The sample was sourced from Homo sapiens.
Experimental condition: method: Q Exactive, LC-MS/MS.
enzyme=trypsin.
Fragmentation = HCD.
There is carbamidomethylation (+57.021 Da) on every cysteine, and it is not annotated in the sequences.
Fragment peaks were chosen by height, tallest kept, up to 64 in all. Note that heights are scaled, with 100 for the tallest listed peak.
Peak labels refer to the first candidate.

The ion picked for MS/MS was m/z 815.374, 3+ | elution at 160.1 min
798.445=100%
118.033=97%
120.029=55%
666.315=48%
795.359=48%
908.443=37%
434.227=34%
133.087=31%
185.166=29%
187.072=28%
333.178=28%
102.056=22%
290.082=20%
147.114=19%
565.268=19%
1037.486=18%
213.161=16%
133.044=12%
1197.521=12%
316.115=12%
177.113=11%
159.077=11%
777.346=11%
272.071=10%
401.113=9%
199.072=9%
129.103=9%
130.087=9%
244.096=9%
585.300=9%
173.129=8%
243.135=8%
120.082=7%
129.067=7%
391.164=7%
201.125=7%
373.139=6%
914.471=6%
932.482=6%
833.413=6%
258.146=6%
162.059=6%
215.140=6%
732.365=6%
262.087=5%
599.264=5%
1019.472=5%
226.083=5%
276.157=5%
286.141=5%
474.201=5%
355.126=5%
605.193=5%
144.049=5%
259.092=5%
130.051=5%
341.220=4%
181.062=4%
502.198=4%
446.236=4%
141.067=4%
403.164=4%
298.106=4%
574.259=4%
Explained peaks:
- 102.056: imm E
- 120.082: imm F
- 129.103: y1-H2O
- 130.087: y1-NH3
- 133.044: imm C(cam)
- 147.114: y1
- 185.166: a2
- 213.161: b2
- 258.146: y2-H2O
- 276.157: y2
- 286.141: internal VGE
- 298.106: internal GEE-H2O
- 316.115: internal GEE
- 333.178: y3
- 341.220: b3
- 355.126: internal QN[+0.9840]E-H2O
- 373.139: internal QN[+0.9840]E
- 391.164: internal TMTG
- 434.227: y4
- 565.268: y5
- 599.264: y10 2+
- 666.315: y6
- 732.365: b6
- 777.346: y7-H2O
- 795.359: y7
- 833.413: b7
- 908.443: y8
- 914.471: b8-H2O
- 932.482: b8
- 1019.472: y9-H2O
- 1037.486: y9
- 1197.521: y10
Best candidate: VIQN[+0.9840]EFTVGEECELETMTGEK
Confidence: very likely, 90%
Not ruled out: VIQ[+0.9840]NEFTVGEECELETMTGEK (long shot, 5%)
Explained intensity: 48% | From protein: Fatty acid-binding protein, liver (FABP1, P07148) | Organism: Homo sapiens | Neutral mass: 2443.100 Da